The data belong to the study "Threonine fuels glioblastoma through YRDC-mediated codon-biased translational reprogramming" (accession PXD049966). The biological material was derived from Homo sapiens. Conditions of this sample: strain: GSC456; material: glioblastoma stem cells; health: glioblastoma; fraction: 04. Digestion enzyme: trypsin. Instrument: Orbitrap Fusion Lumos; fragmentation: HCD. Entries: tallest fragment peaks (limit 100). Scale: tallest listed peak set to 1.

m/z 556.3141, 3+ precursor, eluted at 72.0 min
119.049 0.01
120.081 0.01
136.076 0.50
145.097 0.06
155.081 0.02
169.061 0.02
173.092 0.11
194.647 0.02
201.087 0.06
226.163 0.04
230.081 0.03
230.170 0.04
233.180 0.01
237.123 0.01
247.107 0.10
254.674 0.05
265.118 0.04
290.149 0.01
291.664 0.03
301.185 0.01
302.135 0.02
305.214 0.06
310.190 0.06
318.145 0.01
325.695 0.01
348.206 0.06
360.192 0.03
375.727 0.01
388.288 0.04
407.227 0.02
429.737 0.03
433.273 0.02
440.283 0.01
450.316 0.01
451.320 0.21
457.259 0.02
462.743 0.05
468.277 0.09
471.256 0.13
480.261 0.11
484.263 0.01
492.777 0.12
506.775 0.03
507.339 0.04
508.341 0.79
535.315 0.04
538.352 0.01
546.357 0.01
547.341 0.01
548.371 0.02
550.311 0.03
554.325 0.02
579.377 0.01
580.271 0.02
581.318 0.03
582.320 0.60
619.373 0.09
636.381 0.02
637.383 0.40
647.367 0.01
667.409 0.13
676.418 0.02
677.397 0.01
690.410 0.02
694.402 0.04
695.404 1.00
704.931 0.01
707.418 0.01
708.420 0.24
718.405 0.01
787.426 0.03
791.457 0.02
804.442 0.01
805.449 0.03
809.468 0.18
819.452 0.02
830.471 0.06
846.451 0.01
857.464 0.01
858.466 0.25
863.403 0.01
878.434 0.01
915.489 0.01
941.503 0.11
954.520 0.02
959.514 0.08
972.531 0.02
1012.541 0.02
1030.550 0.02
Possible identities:
1) [TMTpro]-YNLYTAEGK[TMTpro] (prob. 99%)
Mods: a TMTpro tag on the N-terminus and a TMTpro tag on K9
Theoretical neutral mass: 1665.9223 Da
Precursor mass error: -1.1 ppm
Share of listed intensity explained: 80%
Protein: Activating signal cointegrator 1 complex subunit 1 (ASCC1, Q8N9N2)
Protein positions: 323-331
Species: Homo sapiens
Stretches of unproven order: none
Annotated peaks:
136.076  Y immonium
145.097  TA-CO internal
155.081  TA-H2O internal
173.092  TA internal
201.087  AE internal
226.163  y1++
237.123  YT-CO internal
247.107  YT-H2O internal
254.674  y2++
265.118  YT internal
302.135  TAE internal
305.214  cleaved tag
310.190  y3-H2O++
440.283  a1
451.320  y1
468.277  b1
508.341  y2
550.311  prec-H2O+++
554.325  a2
582.320  b2
619.373  y3-H2O
637.383  y3
667.409  a3
677.397  b3-H2O
690.410  y4-H2O
695.404  b3
708.420  y4
791.457  y5-H2O
809.468  y5
830.471  a4
858.466  b4
941.503  b5-H2O
954.520  y6-H2O
959.514  b5
972.531  y6
1012.541  b6-H2O
1030.550  b6